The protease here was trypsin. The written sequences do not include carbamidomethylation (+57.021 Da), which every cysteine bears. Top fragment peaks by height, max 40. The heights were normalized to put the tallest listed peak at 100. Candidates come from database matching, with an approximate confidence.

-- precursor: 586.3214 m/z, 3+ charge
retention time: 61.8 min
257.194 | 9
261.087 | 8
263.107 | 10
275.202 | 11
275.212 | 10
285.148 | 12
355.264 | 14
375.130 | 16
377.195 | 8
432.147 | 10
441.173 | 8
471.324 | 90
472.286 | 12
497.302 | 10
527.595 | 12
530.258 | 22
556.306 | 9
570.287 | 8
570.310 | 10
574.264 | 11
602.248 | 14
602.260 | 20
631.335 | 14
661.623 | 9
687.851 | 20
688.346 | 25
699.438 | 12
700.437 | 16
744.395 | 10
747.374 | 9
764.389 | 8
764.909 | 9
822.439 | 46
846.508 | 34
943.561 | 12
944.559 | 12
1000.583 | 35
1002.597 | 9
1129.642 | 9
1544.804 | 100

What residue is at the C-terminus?
Lysine (K).

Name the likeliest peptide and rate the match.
{"IVGINMEGPFLDPVKK": "secure, 99%"}

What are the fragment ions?
internal-ME = 261.087 | y2 = 275.212 | internal-NME = 375.130 | y4 = 471.324 | y8 2+ = 472.286 | b5 = 497.302 | y10-H2O 2+ = 556.306 | internal-PFLDP = 570.287 | y12 2+ = 687.851 | y6 = 699.438 | y13 2+ = 744.395 | y14-NH3 2+ = 764.389 | y15 2+ = 822.439 | y7 = 846.508 | y8 = 943.561 | y8 isotope = 944.559 | y9 = 1000.583 | y10 = 1129.642 | y14 = 1544.804

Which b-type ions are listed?
b5.

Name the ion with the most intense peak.
m/z 1544.804 is labelled y14, which refers to the last 14 residues (GINMEGPFLDPVKK), charge 1+.

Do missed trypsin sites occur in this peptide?
Yes, 1; the enzyme did not cut after K15.